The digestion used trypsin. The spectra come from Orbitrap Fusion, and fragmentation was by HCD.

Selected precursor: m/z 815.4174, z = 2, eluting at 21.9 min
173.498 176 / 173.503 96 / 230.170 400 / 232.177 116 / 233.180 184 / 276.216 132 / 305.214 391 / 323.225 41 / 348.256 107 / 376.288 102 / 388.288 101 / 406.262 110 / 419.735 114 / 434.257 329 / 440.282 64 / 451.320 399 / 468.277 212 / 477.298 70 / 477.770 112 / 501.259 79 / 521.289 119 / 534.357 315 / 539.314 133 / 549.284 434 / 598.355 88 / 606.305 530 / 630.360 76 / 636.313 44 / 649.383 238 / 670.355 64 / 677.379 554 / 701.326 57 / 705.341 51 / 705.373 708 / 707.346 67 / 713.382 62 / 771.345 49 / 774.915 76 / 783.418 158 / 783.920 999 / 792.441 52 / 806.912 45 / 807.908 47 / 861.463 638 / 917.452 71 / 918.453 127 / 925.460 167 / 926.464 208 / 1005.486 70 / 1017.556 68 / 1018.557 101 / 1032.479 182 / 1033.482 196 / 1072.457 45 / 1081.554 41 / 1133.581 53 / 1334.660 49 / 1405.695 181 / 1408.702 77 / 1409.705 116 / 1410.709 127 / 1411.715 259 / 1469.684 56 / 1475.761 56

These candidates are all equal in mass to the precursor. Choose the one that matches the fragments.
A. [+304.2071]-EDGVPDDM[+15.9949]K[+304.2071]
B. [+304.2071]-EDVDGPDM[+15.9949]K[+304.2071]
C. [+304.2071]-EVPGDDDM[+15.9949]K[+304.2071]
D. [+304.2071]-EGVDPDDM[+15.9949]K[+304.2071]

Option: A; peptide: [+304.2071]-EDGVPDDM[+15.9949]K[+304.2071]. Matching the b and y ions to the spectrum gives 11 for A, 8 for B, 6 for C and 8 for D.

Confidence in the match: 0.99
Peaks accounted for: 451.320 is y1+, 598.355 is y2+, 713.382 is y3+, 925.460 is y5+, 1081.554 is y7+, 434.257 is b1+, 549.284 is b2+, 606.305 is b3+, 705.373 is b4+, 917.452 is b6+, 1032.479 is b7+, 534.357 is y2-CH4SO+, 649.383 is y3-CH4SO+, 861.463 is y5-CH4SO+, 1017.556 is y7-CH4SO+, 406.262 is a1+, 521.289 is a2+, 677.379 is a4+, 783.418 is precursor-CH4SO++, 305.214 is whole tag, 1033.482 is b7+ isotope